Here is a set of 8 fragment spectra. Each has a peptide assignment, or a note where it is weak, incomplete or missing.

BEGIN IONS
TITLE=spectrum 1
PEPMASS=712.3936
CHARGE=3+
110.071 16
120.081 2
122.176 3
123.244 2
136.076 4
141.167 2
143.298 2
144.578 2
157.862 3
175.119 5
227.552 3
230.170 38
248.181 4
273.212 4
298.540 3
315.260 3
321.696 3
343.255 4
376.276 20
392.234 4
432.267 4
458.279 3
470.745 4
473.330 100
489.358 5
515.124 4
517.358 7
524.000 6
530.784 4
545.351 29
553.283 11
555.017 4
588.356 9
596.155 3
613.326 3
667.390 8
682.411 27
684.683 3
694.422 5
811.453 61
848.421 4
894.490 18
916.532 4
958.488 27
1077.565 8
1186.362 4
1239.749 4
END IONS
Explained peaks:
  376.276 y1
  473.330 y2
  588.356 y3
  916.532 y6
  432.267 b2
  545.351 b3
  682.411 b4
  811.453 b5
  958.488 b6
  553.283 b7++
  894.490 b6-CH4SO
  470.745 b6-H2O++
  517.358 a3
  110.071 immonium H
  120.081 immonium F
  230.170 cleaved tag
Putative peptide: [TMT6plex]-TTIHEM[Oxidation]FLNTLDPK[TMT6plex] selected as M+1 (99%)

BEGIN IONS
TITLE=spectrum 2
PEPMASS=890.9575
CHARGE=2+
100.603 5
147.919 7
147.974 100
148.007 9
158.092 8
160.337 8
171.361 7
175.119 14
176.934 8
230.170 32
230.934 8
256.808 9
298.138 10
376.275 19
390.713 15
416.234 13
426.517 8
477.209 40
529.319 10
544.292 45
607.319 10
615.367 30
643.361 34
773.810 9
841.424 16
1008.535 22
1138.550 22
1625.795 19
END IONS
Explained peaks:
  175.119 y1
  607.319 y4
  841.424 y6
  1138.550 y9
  416.234 b2
  544.292 b4
  643.361 b5
  158.092 y1-NH3
  477.209 y3-NH3
  615.367 a5
  298.138 int. PAE
  230.170 cleaved tag
Putative peptide: [TMT6plex]-GEAGVPAEFSIW[Dioxidation]TR (40%)

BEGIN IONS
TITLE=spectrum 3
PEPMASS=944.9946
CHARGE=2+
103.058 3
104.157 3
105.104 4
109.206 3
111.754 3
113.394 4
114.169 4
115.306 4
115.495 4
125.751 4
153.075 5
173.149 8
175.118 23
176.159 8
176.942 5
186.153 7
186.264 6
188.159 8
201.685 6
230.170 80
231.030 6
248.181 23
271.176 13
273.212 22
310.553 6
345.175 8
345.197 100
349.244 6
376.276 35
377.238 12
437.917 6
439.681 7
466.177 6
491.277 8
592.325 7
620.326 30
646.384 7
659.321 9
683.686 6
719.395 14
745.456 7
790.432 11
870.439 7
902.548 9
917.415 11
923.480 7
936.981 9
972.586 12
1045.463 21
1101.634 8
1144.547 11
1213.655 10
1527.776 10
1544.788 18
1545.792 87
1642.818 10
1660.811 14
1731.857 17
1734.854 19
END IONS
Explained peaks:
  175.118 y1
  646.384 y6
  745.456 y7
  972.586 y10
  1101.634 y11
  1544.788 y15
  345.197 b1
  659.321 b4
  917.415 b6
  1045.463 b8
  1144.547 b9
  271.176 y2-NH3
  1213.655 y12-NH3
  1527.776 y15-NH3
  345.175 int. VSTG
  230.170 cleaved tag
Putative peptide: [TMT6plex]-N[Deamidated]GQEEEAGVVSTGLIR (99%)

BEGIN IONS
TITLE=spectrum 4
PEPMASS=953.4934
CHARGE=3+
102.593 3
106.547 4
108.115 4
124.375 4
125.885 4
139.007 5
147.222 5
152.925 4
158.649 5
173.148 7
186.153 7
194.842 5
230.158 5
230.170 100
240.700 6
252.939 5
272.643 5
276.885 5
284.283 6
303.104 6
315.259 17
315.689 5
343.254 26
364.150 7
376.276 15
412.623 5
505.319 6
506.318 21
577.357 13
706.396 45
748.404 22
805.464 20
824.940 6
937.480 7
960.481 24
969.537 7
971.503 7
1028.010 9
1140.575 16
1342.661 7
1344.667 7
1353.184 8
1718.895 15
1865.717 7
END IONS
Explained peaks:
  376.276 y1
  505.319 y2
  748.404 y4
  960.481 y6
  1718.895 y11
  343.254 b1
  506.318 b2
  577.357 b3
  706.396 b4
  805.464 b5
  1140.575 b8
  315.259 a1
  364.150 int. YAE
  230.170 cleaved tag
Putative peptide: [TMT6plex]-LYAEVYGN[Deamidated]GQSEK[TMT6plex]PDENEK[TMT6plex] (90%)

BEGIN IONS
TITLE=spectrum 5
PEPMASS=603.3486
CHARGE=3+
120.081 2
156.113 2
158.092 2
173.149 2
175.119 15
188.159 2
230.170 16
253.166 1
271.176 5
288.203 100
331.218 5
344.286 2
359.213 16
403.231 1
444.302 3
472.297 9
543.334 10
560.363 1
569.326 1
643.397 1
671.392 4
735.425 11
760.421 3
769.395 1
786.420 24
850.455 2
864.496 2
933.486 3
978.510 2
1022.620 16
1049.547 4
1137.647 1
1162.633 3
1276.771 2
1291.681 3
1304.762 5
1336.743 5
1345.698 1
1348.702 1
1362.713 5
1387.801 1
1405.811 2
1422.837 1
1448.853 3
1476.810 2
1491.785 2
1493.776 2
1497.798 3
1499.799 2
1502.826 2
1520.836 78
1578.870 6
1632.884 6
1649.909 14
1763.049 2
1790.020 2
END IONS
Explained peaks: none
Putative peptide: unassigned

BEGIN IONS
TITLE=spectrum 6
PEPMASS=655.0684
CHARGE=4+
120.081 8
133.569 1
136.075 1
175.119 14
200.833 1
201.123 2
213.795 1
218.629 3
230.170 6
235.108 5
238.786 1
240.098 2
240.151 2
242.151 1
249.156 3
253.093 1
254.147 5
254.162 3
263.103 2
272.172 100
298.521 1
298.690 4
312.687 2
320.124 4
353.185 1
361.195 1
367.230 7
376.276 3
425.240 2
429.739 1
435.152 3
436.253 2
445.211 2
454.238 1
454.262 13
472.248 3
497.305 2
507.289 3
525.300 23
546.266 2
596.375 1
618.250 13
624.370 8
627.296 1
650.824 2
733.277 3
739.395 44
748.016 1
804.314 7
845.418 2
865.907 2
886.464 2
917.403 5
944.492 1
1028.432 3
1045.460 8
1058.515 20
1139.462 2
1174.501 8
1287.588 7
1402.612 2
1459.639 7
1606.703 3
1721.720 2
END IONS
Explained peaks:
  175.119 y1
  272.172 y2
  445.211 y8++
  865.907 y16++
  367.230 b1
  454.262 b2
  525.300 b3
  624.370 b4
  312.687 b4++
  739.395 b5
  886.464 b6
  472.248 b7++
  1058.515 b8
  650.824 b10++
  254.162 y2-H2O
  436.253 b2-H2O
  218.629 b2-H2O++
  507.289 b3-H2O
  254.147 b3-H2O++
  361.195 b5-H2O++
  497.305 a3
  596.375 a4
  235.108 int. DF-CO
  242.151 int. QL
  263.103 int. DF
  320.124 int. DFG
  435.152 int. DFGD
  120.081 immonium F
  230.170 cleaved tag
Putative peptide: [TMT6plex]-HSAVDFGDLEQLADSGSDRDPR selected as M+1 (99%)

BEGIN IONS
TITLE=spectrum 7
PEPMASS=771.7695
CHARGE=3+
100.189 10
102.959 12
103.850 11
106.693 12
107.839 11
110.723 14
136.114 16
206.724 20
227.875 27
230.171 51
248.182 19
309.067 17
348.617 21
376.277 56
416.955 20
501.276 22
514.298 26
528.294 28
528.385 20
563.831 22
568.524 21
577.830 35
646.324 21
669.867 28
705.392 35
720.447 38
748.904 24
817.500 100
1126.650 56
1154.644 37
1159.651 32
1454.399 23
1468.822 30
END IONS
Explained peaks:
  376.277 y1
  720.447 y5
  817.500 y6
  1159.651 y10
  528.294 b9++
  1154.644 b10
  577.830 b10++
  669.867 b12++
  705.392 b13++
  748.904 b14++
  1126.650 a10
  230.171 cleaved tag
Putative peptide: [TMT6plex]-TQGR[Methyl]GGPASVPSASPGTSVK[TMT6plex] (35%)

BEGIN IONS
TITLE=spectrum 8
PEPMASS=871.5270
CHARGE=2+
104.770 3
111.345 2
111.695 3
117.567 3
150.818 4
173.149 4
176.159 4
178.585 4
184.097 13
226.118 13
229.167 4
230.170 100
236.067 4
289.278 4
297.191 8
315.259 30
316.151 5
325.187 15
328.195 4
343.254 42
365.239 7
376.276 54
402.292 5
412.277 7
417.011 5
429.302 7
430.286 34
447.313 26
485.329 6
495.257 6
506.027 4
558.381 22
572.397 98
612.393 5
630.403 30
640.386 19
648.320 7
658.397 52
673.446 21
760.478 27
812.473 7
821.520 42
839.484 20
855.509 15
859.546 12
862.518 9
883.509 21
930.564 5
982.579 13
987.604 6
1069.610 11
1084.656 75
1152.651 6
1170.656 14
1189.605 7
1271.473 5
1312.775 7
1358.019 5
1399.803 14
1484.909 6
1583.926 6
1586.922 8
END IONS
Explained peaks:
  376.276 y1
  572.397 y3
  673.446 y4
  760.478 y5
  859.546 y6
  987.604 y8
  1084.656 y9
  1312.775 y10
  1399.803 y11
  343.254 b1
  430.286 b2
  658.397 b3
  812.473 b5
  883.509 b6
  982.579 b7
  1069.610 b8
  1170.656 b9
  412.277 b2-H2O
  640.386 b3-H2O
  1152.651 b9-H2O
  315.259 a1
  402.292 a2
  630.403 a3
  855.509 a6
  862.518 prec-H2O++
  226.118 int. PGA
  316.151 int. SK[Succinyl]
  325.187 int. PGAV
  230.170 cleaved tag
Putative peptide: [TMT6plex]-ISK[Succinyl]PGAVSTPVK[TMT6plex] (90%)

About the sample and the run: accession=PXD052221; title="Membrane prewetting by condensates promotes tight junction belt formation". Taxon: Canis lupus familiaris. Digestion protease: trypsin. Run on Orbitrap Fusion Lumos.